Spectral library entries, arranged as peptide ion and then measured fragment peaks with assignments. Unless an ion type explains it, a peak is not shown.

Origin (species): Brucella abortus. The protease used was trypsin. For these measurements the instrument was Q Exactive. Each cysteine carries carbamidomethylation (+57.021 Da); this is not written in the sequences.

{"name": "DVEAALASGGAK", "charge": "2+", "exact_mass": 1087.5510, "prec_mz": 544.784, "ions": [[874.468, 0.374, "y10"], [857.443, 0.194, "y10-NH3"], [745.429, 0.411, "y9"], [674.386, 0.333, "y8"], [603.351, 0.394, "y7"], [490.266, 0.336, "y6"], [419.225, 0.317, "y5"], [415.182, 0.056, "b4"], [344.148, 0.181, "b3"], [258.146, 0.077, "y3-NH3"], [215.103, 0.406, "b2"], [187.108, 1.000, "a2"], [147.113, 0.411, "y1"], [130.087, 0.063, "y1-NH3"], [129.103, 0.361, "y1-H2O"]]}
Confidence: 99%

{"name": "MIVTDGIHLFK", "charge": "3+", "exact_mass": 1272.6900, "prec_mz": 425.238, "ions": [[930.506, 0.342, "y8"], [912.500, 0.029, "y8-H2O"], [829.461, 0.265, "y7"], [714.436, 0.229, "y6"], [544.324, 0.172, "y4"], [465.758, 0.045, "y8^2+"], [456.756, 0.027, "y8-H2O^2+"], [423.199, 0.098, "internal-DGIH"], [421.255, 0.030, "internal-GIHL"], [415.235, 0.025, "y7^2+"], [407.265, 0.085, "y3"], [357.722, 0.032, "y6^2+"], [308.172, 0.027, "internal-GIH"], [294.182, 0.081, "y2"], [274.103, 0.025, "internal-TDG"], [251.151, 0.151, "internal-IH"], [245.133, 0.084, "b2"], [223.156, 0.037, "internal-IH-CO"], [217.136, 1.000, "a2"], [213.160, 0.030, "internal-IV"], [201.123, 0.117, "internal-VT"], [185.166, 0.171, "internal-IV-CO"], [173.130, 0.207, "internal-VT-CO"], [147.113, 0.048, "y1"], [130.087, 0.048, "y1-NH3"], [129.103, 0.045, "y1-H2O"], [120.081, 0.031, "immonium F"]]}
Confidence: 99%

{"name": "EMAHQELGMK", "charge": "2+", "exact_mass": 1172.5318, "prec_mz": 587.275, "ions": [[1027.431, 0.104, "b9"], [913.459, 0.621, "y8"], [896.394, 0.482, "b8"], [879.377, 0.188, "b8-NH3"], [878.385, 0.504, "b8-H2O"], [842.420, 0.634, "y7"], [839.372, 0.061, "b7"], [821.358, 0.177, "b7-H2O"], [726.286, 0.233, "b6"], [708.277, 0.491, "b6-H2O"], [705.363, 0.749, "y6"], [688.337, 0.478, "y6-NH3"], [687.355, 0.245, "y6-H2O"], [597.244, 0.256, "b5"], [579.228, 0.244, "b5-H2O"], [578.267, 0.790, "prec-H2O^2+"], [577.303, 0.397, "y5"], [522.751, 0.138, "y9^2+"], [469.186, 0.214, "b4"], [468.202, 0.150, "internal-MAHQ"], [466.207, 0.140, "internal-AHQE"], [457.232, 0.403, "y8^2+"], [451.176, 0.320, "b4-H2O"], [448.259, 0.480, "y4"], [441.191, 0.155, "a4"], [421.714, 1.000, "y7^2+"], [411.188, 0.065, "b7-H2O^2+"], [395.167, 0.115, "internal-HQE"], [337.162, 0.113, "internal-AHQ"], [335.176, 0.470, "y3"], [278.149, 0.298, "y2"], [266.125, 0.197, "internal-HQ"], [233.096, 0.721, "a2"], [209.104, 0.306, "internal-AH"], [181.110, 0.183, "internal-AH-CO"], [147.113, 0.960, "y1"], [130.087, 0.751, "y1-NH3"], [129.103, 0.821, "y1-H2O"]]}
Confidence: 99%

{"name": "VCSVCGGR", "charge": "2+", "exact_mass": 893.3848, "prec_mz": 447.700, "ions": [[795.325, 0.396, "y7"], [778.298, 0.014, "y7-NH3"], [635.295, 1.000, "y6"], [617.284, 0.012, "y6-H2O"], [548.267, 0.227, "y5"], [432.166, 0.105, "y4-NH3"], [398.165, 0.057, "y7^2+"], [389.163, 0.040, "y7-H2O^2+"], [347.136, 0.056, "b3"], [329.127, 0.063, "b3-H2O"], [289.163, 0.102, "y3"], [260.107, 0.123, "b2"], [248.071, 0.040, "internal-CS"], [232.112, 0.093, "a2"], [220.075, 0.013, "internal-CS-CO"], [175.120, 0.065, "y1"], [158.093, 0.026, "y1-NH3"], [133.044, 0.098, "immonium C(cam)"]]}
Confidence: 99%

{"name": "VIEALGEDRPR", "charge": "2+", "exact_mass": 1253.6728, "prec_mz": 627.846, "ions": [[1042.529, 0.368, "y9"], [1025.501, 0.338, "y9-NH3"], [825.424, 0.216, "y7-NH3"], [712.338, 0.199, "y6-NH3"], [521.769, 0.230, "y9^2+"], [457.248, 0.220, "y8^2+"], [428.272, 0.835, "y3"], [413.240, 0.227, "b4"], [272.171, 0.370, "y2"], [185.165, 1.000, "a2"]]}
Confidence: 99%